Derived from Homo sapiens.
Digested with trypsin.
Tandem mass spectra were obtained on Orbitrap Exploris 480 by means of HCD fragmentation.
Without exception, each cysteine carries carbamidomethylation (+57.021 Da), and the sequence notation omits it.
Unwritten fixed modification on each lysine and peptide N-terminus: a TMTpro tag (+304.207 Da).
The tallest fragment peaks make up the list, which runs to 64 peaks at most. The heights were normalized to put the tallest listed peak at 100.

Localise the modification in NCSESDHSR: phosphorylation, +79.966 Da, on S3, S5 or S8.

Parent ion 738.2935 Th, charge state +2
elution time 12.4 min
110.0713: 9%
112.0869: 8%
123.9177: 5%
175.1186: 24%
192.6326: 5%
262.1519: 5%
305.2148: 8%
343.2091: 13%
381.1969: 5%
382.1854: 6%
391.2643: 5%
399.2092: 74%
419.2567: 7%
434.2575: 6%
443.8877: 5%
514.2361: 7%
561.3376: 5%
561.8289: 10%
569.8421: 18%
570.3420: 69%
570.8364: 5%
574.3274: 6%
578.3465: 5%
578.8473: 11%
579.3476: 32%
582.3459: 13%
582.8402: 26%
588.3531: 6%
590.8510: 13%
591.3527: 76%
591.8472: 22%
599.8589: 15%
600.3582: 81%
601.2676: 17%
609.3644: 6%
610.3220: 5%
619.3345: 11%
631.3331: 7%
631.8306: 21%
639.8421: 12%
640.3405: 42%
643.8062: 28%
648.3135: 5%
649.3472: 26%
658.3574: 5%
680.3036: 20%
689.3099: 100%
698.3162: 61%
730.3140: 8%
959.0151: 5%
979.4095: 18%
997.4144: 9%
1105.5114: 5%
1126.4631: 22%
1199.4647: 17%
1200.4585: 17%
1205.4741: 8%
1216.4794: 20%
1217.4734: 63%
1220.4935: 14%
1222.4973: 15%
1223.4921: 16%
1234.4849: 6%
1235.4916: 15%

The evidence from y5 at 601.2676 and y6 at 730.3140 fits S3 and not S5. Agreement with y3 at 399.2092, y5 at 601.2676 and y6 at 730.3140 is found for S3 but not for S8. The site is S3, that is, NCS[+79.9663]ESDHSR.

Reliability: 90%
Ions assigned: 110.0713 is immonium H, 112.0869 is immonium R-NH3, 175.1186 is y1, 262.1519 is y2, 305.2148 is cleaved tag, 381.1969 is y3-H2O, 382.1854 is y3-NH3, 391.2643 is a1, 399.2092 is y3, 419.2567 is b1, 514.2361 is y4, 601.2676 is y5, 648.3135 is b3-H3PO4, 689.3099 is prec-H3PO4++, 730.3140 is y6, 979.4095 is b6-H3PO4